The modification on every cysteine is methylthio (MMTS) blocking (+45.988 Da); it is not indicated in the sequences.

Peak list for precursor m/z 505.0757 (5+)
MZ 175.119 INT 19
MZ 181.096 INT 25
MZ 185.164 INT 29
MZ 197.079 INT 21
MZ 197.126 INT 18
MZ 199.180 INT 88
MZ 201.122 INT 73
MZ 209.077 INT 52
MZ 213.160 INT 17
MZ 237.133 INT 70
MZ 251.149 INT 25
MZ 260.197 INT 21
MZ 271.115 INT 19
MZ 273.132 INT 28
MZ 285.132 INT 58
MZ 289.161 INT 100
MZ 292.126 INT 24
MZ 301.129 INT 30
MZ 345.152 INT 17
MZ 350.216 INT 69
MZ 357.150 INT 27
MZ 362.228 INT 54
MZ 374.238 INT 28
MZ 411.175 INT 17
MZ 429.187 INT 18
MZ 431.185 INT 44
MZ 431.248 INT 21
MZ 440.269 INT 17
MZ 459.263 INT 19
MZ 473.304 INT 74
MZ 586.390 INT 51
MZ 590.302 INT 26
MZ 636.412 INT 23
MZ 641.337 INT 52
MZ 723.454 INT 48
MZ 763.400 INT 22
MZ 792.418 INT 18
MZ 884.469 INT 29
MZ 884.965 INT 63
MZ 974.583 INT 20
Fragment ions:
y2 260.197
y3 374.238
y4 473.304
y5 586.390
y6 723.454
y6++ 362.228
y12++ 792.418
y14++ 884.469
a2 199.180
internal LVH 350.216
internal HYQ 429.187
Leading candidate: ILVHYQPSYYHFHIHIVNIK, probability 0.90
Elemental formula: C123H177N31O27
Theoretical neutral mass: 2520.3430 Da
Precursor mass error: -0.4 ppm
Cleavages seen: 7 of 19
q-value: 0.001
Source protein: m7GpppX diphosphatase (DCS1, Q06151)
Position in protein: 256-275
Organism: Saccharomyces cerevisiae

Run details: The sample was taken from Saccharomyces cerevisiae. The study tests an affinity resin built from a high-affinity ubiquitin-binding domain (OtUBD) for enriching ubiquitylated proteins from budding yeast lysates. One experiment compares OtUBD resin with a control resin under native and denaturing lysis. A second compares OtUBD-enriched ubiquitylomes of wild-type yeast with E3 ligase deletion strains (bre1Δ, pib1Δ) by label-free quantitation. The digesting enzyme was trypsin. Run on Q Exactive.